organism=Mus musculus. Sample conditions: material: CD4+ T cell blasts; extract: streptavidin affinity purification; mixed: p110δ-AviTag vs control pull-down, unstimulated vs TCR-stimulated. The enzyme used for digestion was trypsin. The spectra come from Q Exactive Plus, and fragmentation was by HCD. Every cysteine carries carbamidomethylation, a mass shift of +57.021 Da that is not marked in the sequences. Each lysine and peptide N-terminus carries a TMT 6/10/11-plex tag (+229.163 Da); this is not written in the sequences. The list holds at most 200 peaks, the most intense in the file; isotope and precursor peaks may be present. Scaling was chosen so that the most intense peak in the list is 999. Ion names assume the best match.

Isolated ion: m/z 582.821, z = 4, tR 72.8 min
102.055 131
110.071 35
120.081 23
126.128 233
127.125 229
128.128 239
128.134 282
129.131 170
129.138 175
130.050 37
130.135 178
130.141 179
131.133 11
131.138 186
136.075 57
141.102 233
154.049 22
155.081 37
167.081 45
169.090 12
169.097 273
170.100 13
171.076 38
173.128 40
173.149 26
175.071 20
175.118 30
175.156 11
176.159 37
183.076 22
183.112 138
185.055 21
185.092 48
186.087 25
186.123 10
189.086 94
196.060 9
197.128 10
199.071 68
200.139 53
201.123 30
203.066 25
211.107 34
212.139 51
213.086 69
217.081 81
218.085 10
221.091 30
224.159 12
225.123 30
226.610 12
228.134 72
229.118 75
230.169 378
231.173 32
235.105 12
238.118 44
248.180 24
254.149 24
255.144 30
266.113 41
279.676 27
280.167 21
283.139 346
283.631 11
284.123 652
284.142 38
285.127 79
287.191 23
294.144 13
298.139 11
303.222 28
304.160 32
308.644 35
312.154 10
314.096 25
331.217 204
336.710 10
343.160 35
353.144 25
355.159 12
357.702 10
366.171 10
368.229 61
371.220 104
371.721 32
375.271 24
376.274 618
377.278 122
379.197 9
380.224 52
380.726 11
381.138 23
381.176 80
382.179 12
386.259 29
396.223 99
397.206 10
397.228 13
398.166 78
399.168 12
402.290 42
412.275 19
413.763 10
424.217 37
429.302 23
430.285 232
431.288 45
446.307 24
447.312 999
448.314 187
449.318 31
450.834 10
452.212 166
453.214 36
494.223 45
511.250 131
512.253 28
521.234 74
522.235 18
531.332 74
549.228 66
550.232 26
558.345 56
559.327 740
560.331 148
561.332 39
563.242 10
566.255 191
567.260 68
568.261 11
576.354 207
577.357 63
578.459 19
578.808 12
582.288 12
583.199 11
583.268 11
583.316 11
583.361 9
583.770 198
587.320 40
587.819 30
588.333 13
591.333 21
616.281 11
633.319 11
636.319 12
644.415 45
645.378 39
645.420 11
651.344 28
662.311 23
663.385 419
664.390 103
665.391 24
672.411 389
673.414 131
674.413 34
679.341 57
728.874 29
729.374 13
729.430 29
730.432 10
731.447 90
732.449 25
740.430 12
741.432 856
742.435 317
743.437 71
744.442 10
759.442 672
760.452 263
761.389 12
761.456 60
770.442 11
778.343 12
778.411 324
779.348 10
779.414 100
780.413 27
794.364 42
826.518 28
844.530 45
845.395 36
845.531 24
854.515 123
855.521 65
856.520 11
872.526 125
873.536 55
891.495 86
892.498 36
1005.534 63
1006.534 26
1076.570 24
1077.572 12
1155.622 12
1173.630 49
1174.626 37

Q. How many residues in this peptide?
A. 18 residues.

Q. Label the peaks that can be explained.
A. 376.274 -> y1, 447.312 -> y2, 224.159 -> y2 2+, 576.354 -> y3, 663.385 -> y4, 778.411 -> y5, 891.495 -> y6, 1005.534 -> y7, 1076.570 -> y8, 1173.630 -> y9, 587.320 -> y9 2+, 728.874 -> y12 2+, 331.217 -> b1, 430.285 -> b2, 559.327 -> b3, 672.411 -> b4, 759.442 -> b5, 872.526 -> b6, 429.302 -> y2-H2O, 558.345 -> y3-H2O, 279.676 -> y3-H2O 2+, 280.167 -> y3-NH3 2+, 645.378 -> y4-H2O, 761.389 -> y5-NH3, 578.808 -> y9-NH3 2+, 636.319 -> y10-NH3 2+, 412.275 -> b2-H2O, 741.432 -> b5-H2O, 854.515 -> b6-H2O, 303.222 -> a1, 402.290 -> a2, 531.332 -> a3, 644.415 -> a4, 731.447 -> a5, 844.530 -> a6, 141.102 -> internal PA-CO, 169.097 -> internal PA, 173.128 -> internal LS-CO, 175.071 -> internal DS-CO, 183.112 -> internal LS-H2O, 185.055 -> internal DS-H2O, 185.092 -> internal DP-CO, 186.087 -> internal AN, 189.086 -> internal SE-CO, 199.071 -> internal SE-H2O, 200.139 -> internal NL-CO, 201.123 -> internal LS, 203.066 -> internal DS, 211.107 -> internal VE-H2O, 213.086 -> internal DP, 217.081 -> internal SE, 228.134 -> internal NL, 229.118 -> internal VE, 283.139 -> internal PAN, 284.123 -> internal PAD, 343.160 -> internal NLD, 355.159 -> internal ADPA, 381.176 -> internal PADP, 396.223 -> internal PANL, 397.206 -> internal IPAD, 398.166 -> internal DPAN, 452.212 -> internal PADPA, 511.250 -> internal PANLD, 566.255 -> internal PADPAN, 102.055 -> imm(E), 230.169 -> whole tag, 126.128 -> reporter ion, 127.125 -> reporter ion, 128.128 -> reporter ion, 128.134 -> reporter ion, 129.131 -> reporter ion, 129.138 -> reporter ion, 130.135 -> reporter ion, 130.141 -> reporter ion, 131.133 -> reporter ion, 131.138 -> reporter ion, 170.100 -> internal PA M+1, 218.085 -> internal SE M+1, 231.173 -> whole tag M+1, 284.142 -> internal PAN M+1, 285.127 -> internal PAD M+1, 377.278 -> y1 M+1, 382.179 -> internal PADP M+1, 397.228 -> internal PANL M+1, 399.168 -> internal DPAN M+1, 431.288 -> b2 M+1, 448.314 -> y2 M+1, 449.318 -> y2 M+2, 453.214 -> internal PADPA M+1, 512.253 -> internal PANLD M+1, 560.331 -> b3 M+1, 561.332 -> b3 M+2, 567.260 -> internal PADPAN M+1, 568.261 -> internal PADPAN M+2, 577.357 -> y3 M+1, 587.819 -> y9 2+ M+1, 645.420 -> a4 M+1, 664.390 -> y4 M+1, 665.391 -> y4 M+2, 673.414 -> b4 M+1, 674.413 -> b4 M+2, 729.374 -> y12 2+ M+1, 732.449 -> a5 M+1, 742.435 -> b5-H2O M+1, 743.437 -> b5-H2O M+2, 744.442 -> b5-H2O M+3, 760.452 -> b5 M+1, 761.456 -> b5 M+2, 779.414 -> y5 M+1, 780.413 -> y5 M+2, 845.531 -> a6 M+1, 855.521 -> b6-H2O M+1, 856.520 -> b6-H2O M+2, 873.536 -> b6 M+1, 892.498 -> y6 M+1, 1006.534 -> y7 M+1, 1077.572 -> y8 M+1, 1174.626 -> y9 M+1

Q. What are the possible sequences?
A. TVELSIPADPANLDSEAK - confident, 99%

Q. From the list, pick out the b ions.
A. b1, b2, b3, b4, b5 and b6.

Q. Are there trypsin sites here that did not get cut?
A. None.